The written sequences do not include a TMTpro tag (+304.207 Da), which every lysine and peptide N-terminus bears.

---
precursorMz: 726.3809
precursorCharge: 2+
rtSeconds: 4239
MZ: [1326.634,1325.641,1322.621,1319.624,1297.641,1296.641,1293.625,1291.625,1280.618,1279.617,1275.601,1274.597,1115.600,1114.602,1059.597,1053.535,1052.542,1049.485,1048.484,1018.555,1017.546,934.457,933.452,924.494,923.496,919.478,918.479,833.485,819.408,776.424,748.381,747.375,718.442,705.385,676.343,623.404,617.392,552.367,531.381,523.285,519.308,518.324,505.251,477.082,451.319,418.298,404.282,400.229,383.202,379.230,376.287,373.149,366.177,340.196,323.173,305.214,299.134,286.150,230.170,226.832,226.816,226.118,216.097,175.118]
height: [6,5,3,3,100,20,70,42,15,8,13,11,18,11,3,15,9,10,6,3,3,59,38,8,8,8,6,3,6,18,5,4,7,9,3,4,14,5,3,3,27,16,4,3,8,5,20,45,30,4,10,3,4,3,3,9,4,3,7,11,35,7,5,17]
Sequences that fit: {"VDWAFEPQR": "99%"}
PTMs: only the fixed ones
Molecular formula: C61[13C]7H99N15[15N]2O18
Monoisotopic mass: 1450.7530 Da
Intensity explained: 31%
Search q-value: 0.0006
Observed mass: 1450.747 Da
Fragment matches:
175.12	y1
400.23	y3
676.34	y5
747.38	y6
933.45	y7
1048.48	y8
404.28	b1
519.31	b2
705.39	b3
776.42	b4
923.50	b5
1052.54	b6
286.15	y2-NH3
383.20	y3-NH3
376.29	a1
373.15	int. DWA
305.21	intact tag
924.49	b5 iso1

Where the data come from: Protease used: trypsin. Measurements were performed with Orbitrap Fusion Lumos as the instrument.